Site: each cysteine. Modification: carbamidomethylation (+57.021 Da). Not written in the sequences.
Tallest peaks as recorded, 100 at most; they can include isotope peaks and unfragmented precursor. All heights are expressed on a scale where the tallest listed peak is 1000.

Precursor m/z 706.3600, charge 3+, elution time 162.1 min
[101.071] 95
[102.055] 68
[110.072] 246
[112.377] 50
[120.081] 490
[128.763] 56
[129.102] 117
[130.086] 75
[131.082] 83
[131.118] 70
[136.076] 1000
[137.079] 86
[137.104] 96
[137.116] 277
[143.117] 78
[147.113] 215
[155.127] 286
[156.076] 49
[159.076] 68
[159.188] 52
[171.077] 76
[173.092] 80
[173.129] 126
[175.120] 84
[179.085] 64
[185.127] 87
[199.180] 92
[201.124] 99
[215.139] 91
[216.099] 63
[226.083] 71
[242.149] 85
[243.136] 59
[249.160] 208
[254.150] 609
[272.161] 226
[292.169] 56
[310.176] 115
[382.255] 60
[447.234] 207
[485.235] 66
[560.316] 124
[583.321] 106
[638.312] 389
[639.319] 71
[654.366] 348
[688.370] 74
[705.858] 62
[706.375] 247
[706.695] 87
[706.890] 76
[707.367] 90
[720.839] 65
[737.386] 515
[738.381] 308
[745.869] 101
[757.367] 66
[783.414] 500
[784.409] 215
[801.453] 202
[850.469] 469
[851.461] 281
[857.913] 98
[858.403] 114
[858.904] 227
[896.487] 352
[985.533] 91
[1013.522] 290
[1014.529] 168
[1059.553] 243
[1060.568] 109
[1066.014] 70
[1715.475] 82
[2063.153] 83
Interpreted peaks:
- 147.113: y1+ +K
- 310.176: y2+ +Y
- 447.234: y3+ +H
- 560.316: y4+ +I
- 688.370: y5+ +Q
- 801.453: y6+ +L
- 1059.553: y8+ +EQ[Deamidated]
- 745.869: y12++
- 159.076: b2+ +AS
- 272.161: b3+ +L
- 129.102: y1-H2O+
- 130.086: y1-NH3+
- 857.913: y14-H2O++
- 858.403: y14-NH3++
- 254.150: b3-H2O+
- 131.082: a2+
- 485.235: internal LQNE
- 101.071: immonium Q
- 102.055: immonium E
- 110.072: immonium H
- 136.076: immonium Y
- 137.079: immonium Y isotope
- 858.904: y14-NH3++ isotope
Sequences that fit:
#1 ASLLQNESTNEQ[Deamidated]LQIHYK: tentative
#2 ASLLQNESTNEQLQIHYK picked at isotope +1: doubtful
#3 ASLLQN[Deamidated]ESTNEQLQIHYK: doubtful
#4 ASLLQNESTN[Deamidated]EQLQIHYK: doubtful
Taxon: Homo sapiens

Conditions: The origin of the sample is Homo sapiens. Sample conditions: material: formalin-fixed paraffin-embedded tumor tissue; clinical group: diffuse large B-cell lymphoma; mixed: patient tumor and super-SILAC cell line standard; extract: tryptic peptides, strong anion exchange fractionation. The proteins underwent trypsin digestion. Note that fragmentation was by HCD.